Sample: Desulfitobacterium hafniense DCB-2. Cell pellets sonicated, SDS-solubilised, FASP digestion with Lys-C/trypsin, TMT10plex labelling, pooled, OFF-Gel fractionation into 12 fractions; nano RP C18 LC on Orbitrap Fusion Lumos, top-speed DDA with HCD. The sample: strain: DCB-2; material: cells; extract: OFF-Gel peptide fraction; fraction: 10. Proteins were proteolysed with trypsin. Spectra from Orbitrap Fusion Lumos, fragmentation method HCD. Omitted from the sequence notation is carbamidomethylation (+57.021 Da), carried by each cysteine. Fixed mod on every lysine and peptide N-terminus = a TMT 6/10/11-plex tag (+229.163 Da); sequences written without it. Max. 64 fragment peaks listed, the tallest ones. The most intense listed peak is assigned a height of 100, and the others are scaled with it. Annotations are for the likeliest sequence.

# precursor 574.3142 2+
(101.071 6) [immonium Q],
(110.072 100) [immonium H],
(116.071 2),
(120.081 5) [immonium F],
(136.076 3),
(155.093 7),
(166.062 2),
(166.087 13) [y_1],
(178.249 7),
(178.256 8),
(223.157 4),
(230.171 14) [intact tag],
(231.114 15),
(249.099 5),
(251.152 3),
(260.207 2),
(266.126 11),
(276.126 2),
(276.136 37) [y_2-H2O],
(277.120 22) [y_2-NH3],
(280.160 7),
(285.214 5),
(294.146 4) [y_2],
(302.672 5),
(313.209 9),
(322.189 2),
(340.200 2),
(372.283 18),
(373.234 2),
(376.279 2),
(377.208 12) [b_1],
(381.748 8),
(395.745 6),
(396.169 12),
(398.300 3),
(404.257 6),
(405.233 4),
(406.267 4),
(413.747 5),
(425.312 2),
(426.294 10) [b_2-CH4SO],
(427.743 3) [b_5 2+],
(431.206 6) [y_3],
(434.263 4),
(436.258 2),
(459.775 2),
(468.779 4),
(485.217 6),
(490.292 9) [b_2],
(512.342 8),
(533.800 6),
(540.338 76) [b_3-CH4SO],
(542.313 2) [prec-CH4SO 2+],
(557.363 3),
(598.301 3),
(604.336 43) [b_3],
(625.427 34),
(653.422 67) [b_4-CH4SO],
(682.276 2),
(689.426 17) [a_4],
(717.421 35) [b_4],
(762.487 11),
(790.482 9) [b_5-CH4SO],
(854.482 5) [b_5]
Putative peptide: M(+15.99)INLHQF (confident, 99%)
Calculated mass: 1146.6059 Da
Precursor mass error: +7.0 ppm
Intensity explained: 66%
Bond coverage: 6 of 6
Protein: Methyl-accepting chemotaxis sensory transducer (Dhaf_4393, B8FVJ6)
Location: 1-7
Taxon: Desulfitobacterium hafniense
Order taken from the database: none